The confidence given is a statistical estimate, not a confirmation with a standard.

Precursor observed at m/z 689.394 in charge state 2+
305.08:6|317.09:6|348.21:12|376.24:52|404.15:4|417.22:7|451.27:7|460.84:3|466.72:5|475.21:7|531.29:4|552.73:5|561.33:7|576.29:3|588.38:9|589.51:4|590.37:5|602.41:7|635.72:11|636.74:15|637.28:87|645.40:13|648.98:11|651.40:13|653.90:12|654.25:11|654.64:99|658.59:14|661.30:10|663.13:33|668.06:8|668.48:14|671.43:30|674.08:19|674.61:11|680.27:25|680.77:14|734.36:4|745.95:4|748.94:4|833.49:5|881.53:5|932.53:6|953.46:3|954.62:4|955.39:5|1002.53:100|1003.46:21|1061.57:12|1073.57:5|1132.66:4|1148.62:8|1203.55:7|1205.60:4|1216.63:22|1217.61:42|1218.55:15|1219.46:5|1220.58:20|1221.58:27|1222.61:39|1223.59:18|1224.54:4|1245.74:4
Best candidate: (tmtpro)-APGGFVVEAAR
Chance of being right: 0.99
PTMs: a TMTpro tag on the N-terminus
Elemental formula: C56[13C]7H101N15[15N]2O17
Calculated monoisotopic mass: 1376.7737 Da
Intensity explained: 25%
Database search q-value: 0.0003
Protein: Large secreted protein (KY5_0646c, A0A291Q2G8)
Residues: 573-583
Species: Streptomyces formicae
Precursor neutral mass: 1376.773 Da
Residues the ladder does not order: P2-F5
Assigned peaks:
y3 317.09
a1 348.21
b1 376.24
p-H2O²⁺ 680.27
b5 734.36
b6 833.49
b7 932.53
y10 1002.53
y10 isotope 1003.46
b8 1061.57
b9 1132.66
b10 1203.55

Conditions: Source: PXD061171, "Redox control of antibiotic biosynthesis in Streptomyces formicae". Taxonomy: Streptomyces formicae. For digestion, trypsin was used. Run on Orbitrap Eclipse, fragmented with CID. Expect fragment mass errors of up to 0.5 m/z.